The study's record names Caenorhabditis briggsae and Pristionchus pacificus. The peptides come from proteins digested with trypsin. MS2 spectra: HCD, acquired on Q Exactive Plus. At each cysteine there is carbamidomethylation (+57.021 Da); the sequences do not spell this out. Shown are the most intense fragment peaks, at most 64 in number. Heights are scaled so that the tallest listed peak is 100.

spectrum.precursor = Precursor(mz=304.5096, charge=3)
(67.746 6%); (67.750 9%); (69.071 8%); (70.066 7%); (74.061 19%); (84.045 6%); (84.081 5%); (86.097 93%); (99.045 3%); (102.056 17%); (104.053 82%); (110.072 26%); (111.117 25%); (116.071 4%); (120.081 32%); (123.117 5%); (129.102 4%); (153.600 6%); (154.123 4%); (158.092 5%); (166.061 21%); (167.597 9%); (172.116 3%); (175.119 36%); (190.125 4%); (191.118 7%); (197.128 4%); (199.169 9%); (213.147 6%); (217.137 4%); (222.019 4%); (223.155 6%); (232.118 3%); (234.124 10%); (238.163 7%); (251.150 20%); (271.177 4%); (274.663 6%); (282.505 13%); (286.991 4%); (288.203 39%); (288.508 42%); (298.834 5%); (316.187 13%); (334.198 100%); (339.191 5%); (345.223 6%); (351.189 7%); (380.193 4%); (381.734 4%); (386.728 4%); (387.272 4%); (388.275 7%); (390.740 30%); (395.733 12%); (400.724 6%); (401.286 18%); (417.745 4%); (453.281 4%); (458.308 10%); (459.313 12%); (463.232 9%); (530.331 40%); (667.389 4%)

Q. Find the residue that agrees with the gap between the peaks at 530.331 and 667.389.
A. Taking the difference yields 137.058, in agreement with histidine (H), residue mass 137.059.

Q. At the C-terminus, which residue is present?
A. The residue is arginine (R).

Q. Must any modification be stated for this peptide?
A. No, there is none to report.

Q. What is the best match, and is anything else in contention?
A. MIHELLR
Confidence in the match: 0.99

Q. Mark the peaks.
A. 334.198 -> y5²⁺ | 86.097 -> imm. L/I | 104.053 -> imm. M | 530.331 -> y4 | 288.203 -> y2 | 175.119 -> y1 | 390.740 -> y6²⁺ | 110.072 -> imm. H | 251.150 -> internal IH | 401.286 -> y3 | 102.056 -> imm. E | 84.045 -> imm. E-H2O | 223.155 -> internal IH-CO | 158.092 -> y1-NH3 | 298.834 -> prec-NH3³⁺ | 271.177 -> y2-NH3 | 380.193 -> internal IHE | 667.389 -> y5 | 381.734 -> y6-H2O²⁺ | 217.137 -> a2

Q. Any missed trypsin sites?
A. The peptide contains none.

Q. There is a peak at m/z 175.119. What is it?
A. That's y1 at m/z 175.119, in other words the last residue (R), charge 1+.

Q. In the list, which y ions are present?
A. y1, y2, y3, y4, y5 and y6.